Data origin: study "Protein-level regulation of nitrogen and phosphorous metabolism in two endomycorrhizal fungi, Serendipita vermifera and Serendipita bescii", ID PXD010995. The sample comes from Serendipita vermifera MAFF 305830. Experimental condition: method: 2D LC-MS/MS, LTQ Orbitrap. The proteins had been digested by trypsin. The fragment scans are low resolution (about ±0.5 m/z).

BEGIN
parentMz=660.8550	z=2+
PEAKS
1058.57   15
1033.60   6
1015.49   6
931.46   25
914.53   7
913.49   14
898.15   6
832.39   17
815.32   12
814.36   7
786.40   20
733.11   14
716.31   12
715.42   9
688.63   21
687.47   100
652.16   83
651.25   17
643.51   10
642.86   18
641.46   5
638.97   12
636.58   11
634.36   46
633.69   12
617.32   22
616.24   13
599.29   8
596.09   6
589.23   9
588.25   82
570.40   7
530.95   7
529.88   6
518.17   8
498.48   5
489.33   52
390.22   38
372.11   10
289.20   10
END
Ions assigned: 289.20 y_3, 390.22 y_4, 489.33 y_5, 588.25 y_6, 687.47 y_7, 786.40 y_8, 1058.57 y_11, 529.88 y_11^2, 634.36 b_6, 733.11 b_7, 832.39 b_8, 931.46 b_9, 372.11 y_4-H2O, 570.40 y_6-H2O, 518.17 b_5-NH3, 616.24 b_6-H2O, 617.32 b_6-NH3, 715.42 b_7-H2O, 716.31 b_7-NH3, 814.36 b_8-H2O, 815.32 b_8-NH3, 913.49 b_9-H2O, 1015.49 b_10-NH3, 652.16 p-H2O^2, 589.23 y_6 M+1, 688.63 y_7 M+1
Peptide candidates:
#1 FDTGNVVVVTGGR, 99%
Modified residues: none | Elemental formula: C57H93N17O19 | Theoretical neutral mass: 1319.6834 Da | Error: +9.1 ppm | Backbone bonds with an ion: 7 of 12 | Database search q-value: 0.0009 | Protein: 40S ribosomal protein S4 (M408DRAFT_330711, A0A0C2XAB6) | Observed mass: 1319.695 Da